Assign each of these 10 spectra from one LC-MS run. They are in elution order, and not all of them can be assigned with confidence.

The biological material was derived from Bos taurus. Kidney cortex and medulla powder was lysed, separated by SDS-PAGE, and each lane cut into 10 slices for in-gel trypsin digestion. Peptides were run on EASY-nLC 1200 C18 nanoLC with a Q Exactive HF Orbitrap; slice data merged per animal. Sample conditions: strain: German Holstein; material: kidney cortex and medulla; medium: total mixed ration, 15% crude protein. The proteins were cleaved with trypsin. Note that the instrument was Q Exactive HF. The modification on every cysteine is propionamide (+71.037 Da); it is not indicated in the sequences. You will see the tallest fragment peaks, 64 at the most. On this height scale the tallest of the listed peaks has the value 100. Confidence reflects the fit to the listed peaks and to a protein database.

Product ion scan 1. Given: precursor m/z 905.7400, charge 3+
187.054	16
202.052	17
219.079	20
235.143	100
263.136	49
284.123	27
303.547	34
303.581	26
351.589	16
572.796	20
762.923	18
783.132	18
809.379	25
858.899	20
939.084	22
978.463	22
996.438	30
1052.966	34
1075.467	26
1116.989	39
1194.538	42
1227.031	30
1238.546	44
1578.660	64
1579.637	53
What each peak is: 1075.467 = y9; 1238.546 = y10; 1578.660 = y14; 1116.989 = y20(2+); 263.136 = b2; 235.143 = a2
Call: YVAM[Oxidation]ELGFAHPGADYPNICEGTDR selected as M+2 [60%]

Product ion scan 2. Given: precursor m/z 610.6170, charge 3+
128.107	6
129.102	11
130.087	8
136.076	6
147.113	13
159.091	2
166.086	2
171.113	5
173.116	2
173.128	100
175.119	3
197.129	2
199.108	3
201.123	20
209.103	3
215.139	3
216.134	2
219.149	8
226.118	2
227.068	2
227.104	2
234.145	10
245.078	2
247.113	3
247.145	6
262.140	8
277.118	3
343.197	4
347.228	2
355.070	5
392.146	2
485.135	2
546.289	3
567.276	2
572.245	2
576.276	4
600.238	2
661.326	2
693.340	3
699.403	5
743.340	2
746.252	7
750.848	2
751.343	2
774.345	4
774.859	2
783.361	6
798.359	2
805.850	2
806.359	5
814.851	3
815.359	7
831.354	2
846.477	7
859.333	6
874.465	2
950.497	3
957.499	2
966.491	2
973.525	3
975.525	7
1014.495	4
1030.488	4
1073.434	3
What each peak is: 147.113 = y1; 234.145 = y2; 347.228 = y3; 1014.495 = y9; 693.340 = y12(2+); 750.848 = y13(2+); 815.359 = y14(2+); 201.123 = b2; 129.102 = y1-H2O; 130.087 = y1-NH3; 216.134 = y2-H2O; 950.497 = y9-CH4SO; 783.361 = y14-CH4SO(2+); 806.359 = y14-H2O(2+); 173.128 = a2; 227.068 = internal ED-H2O; 245.078 = internal ED; 392.146 = internal EDF; 751.343 = y13(2+) isotope
Call: SIEDFAH[Oxidation]SSFQM[Oxidation]ALSK [30%]

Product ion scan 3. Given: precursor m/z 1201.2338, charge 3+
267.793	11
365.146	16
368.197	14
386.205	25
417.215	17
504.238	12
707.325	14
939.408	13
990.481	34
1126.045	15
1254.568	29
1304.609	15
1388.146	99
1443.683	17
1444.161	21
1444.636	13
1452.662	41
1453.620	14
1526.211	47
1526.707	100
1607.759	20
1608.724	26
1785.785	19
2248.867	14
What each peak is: 990.481 = y9; 1254.568 = y23(2+); 1388.146 = y26(2+); 1452.662 = y27(2+); 1526.211 = y28(2+); 1607.759 = y29(2+); 386.205 = b4; 1443.683 = y27-H2O(2+); 1444.161 = y27-NH3(2+); 368.197 = b4-H2O; 365.146 = internal NSY; 1526.707 = y28(2+) isotope
Call: ALNSYFEPAVEESASESRPESLSEPGSCVDLTK selected as M+2 [60%]

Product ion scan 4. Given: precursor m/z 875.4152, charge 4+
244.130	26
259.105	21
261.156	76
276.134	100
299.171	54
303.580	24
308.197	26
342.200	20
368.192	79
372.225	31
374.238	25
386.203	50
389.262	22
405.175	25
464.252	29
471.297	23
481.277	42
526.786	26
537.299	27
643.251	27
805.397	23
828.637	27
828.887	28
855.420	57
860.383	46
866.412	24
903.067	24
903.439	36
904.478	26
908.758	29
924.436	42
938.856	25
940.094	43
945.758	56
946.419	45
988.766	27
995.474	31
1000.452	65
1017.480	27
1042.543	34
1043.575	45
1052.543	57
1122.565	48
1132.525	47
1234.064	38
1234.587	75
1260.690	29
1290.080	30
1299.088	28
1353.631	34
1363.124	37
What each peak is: 261.156 = y2; 374.238 = y3; 537.299 = y4; 1042.543 = y9; 805.397 = y13(2+); 924.436 = y15(2+); 1017.480 = y17(2+); 1132.525 = y19(2+); 1234.587 = y21(2+); 1363.124 = y23(2+); 299.171 = b3; 386.203 = b4; 244.130 = y2-NH3; 1290.080 = y22-NH3(2+); 368.192 = b4-H2O; 481.277 = b5-H2O; 405.175 = internal FQE
Call: GLQSIFQEQGM[Oxidation]TESVHTWQ[Deamidated]DHGYLATYINK [60%] or GLQSIFQEQGM[Oxidation]TESVHTWQDHGYLATYINK selected as M+1 [20%]
The extra dalton could be deamidation or an isotope peak.

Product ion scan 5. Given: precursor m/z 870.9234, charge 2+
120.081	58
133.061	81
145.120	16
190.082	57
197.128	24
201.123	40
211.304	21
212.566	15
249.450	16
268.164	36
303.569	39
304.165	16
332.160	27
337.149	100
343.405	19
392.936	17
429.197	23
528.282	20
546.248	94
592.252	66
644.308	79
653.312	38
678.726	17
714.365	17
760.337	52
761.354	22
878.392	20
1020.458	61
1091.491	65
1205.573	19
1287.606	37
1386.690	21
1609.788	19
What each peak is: 133.061 = y1; 190.082 = y2; 337.149 = y3; 592.252 = b5; 760.337 = b7; 429.197 = b8(2+); 1020.458 = b9; 1091.491 = b10; 546.248 = b10(2+); 653.312 = b12(2+); 1287.606 = b12-H2O; 644.308 = b12-H2O(2+); 1386.690 = b13-H2O; 201.123 = internal TV; 304.165 = internal VFG; 332.160 = internal YPA; 120.081 = Imm-F
Call: FGSHYPAPYAITVFGN [99%]
PTMs: none
Calculated mass: 1739.8308 Da
Explained intensity: 73%
Bond coverage: 9 of 15

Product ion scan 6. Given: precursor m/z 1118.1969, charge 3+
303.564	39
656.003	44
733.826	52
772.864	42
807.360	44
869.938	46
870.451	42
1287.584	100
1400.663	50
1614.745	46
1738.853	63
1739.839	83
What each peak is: 1287.584 = y12; 1400.663 = y13; 1738.853 = y17; 869.938 = y17(2+); 733.826 = b12(2+); 807.360 = b13(2+)
Call: QFRPPM[Oxidation]GGYCLEFPAGLIDDNESPEAAALR selected as M+1 [55%]

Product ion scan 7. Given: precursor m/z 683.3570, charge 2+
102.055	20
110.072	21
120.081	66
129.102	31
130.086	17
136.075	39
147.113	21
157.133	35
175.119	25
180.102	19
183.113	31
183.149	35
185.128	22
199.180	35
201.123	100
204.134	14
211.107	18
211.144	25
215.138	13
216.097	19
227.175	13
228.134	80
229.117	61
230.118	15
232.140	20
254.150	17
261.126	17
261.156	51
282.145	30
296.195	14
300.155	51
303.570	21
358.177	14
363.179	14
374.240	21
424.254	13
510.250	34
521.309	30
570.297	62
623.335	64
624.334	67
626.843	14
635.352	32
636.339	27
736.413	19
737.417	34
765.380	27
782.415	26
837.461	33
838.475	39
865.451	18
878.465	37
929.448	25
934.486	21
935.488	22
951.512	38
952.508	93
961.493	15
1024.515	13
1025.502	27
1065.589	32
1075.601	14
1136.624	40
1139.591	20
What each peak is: 147.113 = y1; 204.134 = y2; 261.156 = y3; 374.240 = y4; 521.309 = y5; 636.339 = y6; 765.380 = y7; 878.465 = y8; 1025.502 = y9; 228.134 = b3; 129.102 = y1-H2O; 130.086 = y1-NH3; 424.254 = b5-CH4SO; 102.055 = Imm-E; 120.081 = Imm-F
Call: GGLLM[Oxidation]LEN[Deamidated]FIGGK [95%]
PTMs: oxidation on M5 and deamidation on N8
Calculated mass: 1364.7010 Da
Explained intensity: 24%
Bond coverage: 10 of 12

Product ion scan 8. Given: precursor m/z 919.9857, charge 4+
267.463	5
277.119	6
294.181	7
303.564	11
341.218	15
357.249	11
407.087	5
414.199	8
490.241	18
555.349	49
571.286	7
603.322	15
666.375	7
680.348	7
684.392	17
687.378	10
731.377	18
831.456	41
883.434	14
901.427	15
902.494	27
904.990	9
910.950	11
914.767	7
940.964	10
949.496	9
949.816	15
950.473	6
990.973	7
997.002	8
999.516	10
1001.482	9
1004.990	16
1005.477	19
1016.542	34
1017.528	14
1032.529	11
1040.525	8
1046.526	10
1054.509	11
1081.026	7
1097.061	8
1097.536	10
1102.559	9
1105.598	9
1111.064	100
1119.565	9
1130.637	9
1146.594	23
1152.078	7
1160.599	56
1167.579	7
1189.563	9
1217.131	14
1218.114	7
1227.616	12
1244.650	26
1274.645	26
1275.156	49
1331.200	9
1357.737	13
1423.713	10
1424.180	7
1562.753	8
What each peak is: 357.249 = y3; 555.349 = y5; 684.392 = y6; 831.456 = y7; 902.494 = y8; 1016.542 = y9; 1244.650 = y11; 1357.737 = y12; 341.218 = b3; 687.378 = b6; 1105.598 = b10; 904.990 = b17(2+); 1111.064 = b23(2+); 1160.599 = b24(2+); 1217.131 = b25(2+); 1274.645 = b26(2+); 1331.200 = b27(2+); 1423.713 = b29(2+); 949.496 = b29(3+); 666.375 = y6-H2O; 999.516 = y9-NH3; 1227.616 = y11-NH3; 990.973 = y20-NH3(2+); 1102.559 = b23-NH3(2+); 1152.078 = b24-NH3(2+); 277.119 = internal FE; 414.199 = internal DLNA; 1275.156 = b26(2+) isotope
Call: LVQFQAPHLAGPHLGLESGN[Ammonia-loss]GGGVIDLNAFEPTLPK [35%]

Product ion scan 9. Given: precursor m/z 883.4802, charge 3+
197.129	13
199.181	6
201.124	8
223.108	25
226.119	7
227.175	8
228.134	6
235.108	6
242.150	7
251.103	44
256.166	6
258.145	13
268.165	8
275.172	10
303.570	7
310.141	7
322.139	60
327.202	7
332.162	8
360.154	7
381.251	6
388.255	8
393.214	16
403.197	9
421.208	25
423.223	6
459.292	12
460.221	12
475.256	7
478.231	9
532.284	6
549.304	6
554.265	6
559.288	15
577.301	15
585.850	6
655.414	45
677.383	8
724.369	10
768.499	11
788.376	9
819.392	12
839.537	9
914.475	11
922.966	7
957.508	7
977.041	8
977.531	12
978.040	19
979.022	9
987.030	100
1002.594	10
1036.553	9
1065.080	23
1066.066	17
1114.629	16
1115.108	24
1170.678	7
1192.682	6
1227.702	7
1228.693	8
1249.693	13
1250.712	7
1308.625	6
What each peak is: 275.172 = y2; 388.255 = y3; 459.292 = y4; 655.414 = y6; 768.499 = y7; 839.537 = y8; 1002.594 = y9; 1170.678 = y11; 585.850 = y11(2+); 1227.702 = y12; 987.030 = y19(2+); 1036.553 = y20(2+); 1065.080 = y21(2+); 251.103 = b2; 322.139 = b3; 421.208 = b4; 577.301 = b6; 1308.625 = b13; 258.145 = y2-NH3; 403.197 = b4-H2O; 559.288 = b6-H2O; 223.108 = a2; 393.214 = a4; 549.304 = a6; 197.129 = internal VP; 226.119 = internal GPA; 228.134 = internal GIG; 235.108 = internal YA; 242.150 = internal LQ; 256.166 = internal VVG; 268.165 = internal IGP; 327.202 = internal AVVG; 332.162 = internal PAY; 381.251 = internal AIPV
Call: SYAVVGVPPDIMGIGPAYAIPVALQK plus a sodium ion in place of a proton (+21.982 Da), site not determined [90%]

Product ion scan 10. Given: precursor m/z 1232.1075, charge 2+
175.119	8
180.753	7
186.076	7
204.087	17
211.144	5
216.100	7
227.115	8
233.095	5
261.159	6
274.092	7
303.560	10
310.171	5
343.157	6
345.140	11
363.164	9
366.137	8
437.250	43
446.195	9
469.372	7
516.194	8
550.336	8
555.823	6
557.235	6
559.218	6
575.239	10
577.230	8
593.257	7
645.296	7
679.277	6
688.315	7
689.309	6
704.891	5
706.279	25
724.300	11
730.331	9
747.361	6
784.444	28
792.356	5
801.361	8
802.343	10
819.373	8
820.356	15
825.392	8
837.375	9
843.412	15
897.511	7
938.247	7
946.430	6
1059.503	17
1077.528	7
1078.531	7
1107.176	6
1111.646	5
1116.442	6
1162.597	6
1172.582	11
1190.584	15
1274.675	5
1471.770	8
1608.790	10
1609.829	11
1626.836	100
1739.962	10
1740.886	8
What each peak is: 227.115 = y2; 437.250 = y4; 550.336 = y5; 784.444 = y7; 897.511 = y8; 1111.646 = y10; 1626.836 = y15; 233.095 = b2; 577.230 = b5; 724.300 = b6; 837.375 = b7; 559.218 = b5-H2O; 706.279 = b6-H2O; 819.373 = b7-H2O; 820.356 = b7-NH3; 211.144 = internal IP; 216.100 = internal NT; 261.159 = internal FI; 345.140 = internal TEN; 363.164 = internal NTF; 516.194 = internal PTSDD
Call: MTENTFIPTSDDTLISFLPLAH [90%]
PTMs: none
Calculated mass: 2462.2039 Da
Explained intensity: 49%
Bond coverage: 10 of 21